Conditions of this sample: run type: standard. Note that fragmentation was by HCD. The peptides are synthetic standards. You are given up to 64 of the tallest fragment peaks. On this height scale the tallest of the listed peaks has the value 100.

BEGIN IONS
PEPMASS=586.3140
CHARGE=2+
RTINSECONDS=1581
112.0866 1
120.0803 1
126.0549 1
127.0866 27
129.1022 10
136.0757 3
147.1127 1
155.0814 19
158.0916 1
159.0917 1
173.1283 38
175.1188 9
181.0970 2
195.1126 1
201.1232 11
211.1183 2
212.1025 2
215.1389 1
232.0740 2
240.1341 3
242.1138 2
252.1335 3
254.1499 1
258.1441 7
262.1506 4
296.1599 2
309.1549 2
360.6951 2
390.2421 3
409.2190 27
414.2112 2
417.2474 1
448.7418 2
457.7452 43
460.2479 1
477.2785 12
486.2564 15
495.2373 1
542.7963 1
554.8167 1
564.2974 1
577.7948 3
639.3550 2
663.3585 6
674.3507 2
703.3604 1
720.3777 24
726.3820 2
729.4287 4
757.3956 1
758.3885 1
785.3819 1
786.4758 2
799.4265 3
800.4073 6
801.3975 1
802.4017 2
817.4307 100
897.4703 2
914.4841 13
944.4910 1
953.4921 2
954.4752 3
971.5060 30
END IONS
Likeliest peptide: SLGPPGWSKSR
Reliability: 0.99
Theoretical neutral mass: 1170.6146 Da; Residues the ladder does not order: none
Annotated peaks: 817.4307 is y7, 457.7452 is y8++, 173.1283 is a2, 971.5060 is y9, 127.0866 is GP-CO internal, 409.2190 is y7++, 720.3777 is y6, 155.0814 is GP internal, 486.2564 is y9++, 914.4841 is y8, 477.2785 is y4, 201.1232 is b2, 175.1188 is y1, 258.1441 is b3, 800.4073 is y7-NH3, 663.3585 is y5, 262.1506 is y2, 240.1341 is b3-H2O, 577.7948 is parent-NH3++, 954.4752 is y9-NH3, 799.4265 is y7-H2O, 252.1335 is GPP internal, 390.2421 is y3, 360.6951 is y6++, 309.1549 is GPPG internal, 953.4921 is y9-H2O, 448.7418 is y8-H2O++, 112.0866 is immonium R-NH3, 159.0917 is immonium W, 158.0916 is y1-NH3, 542.7963 is y10++, 195.1126 is PP internal, 460.2479 is y4-NH3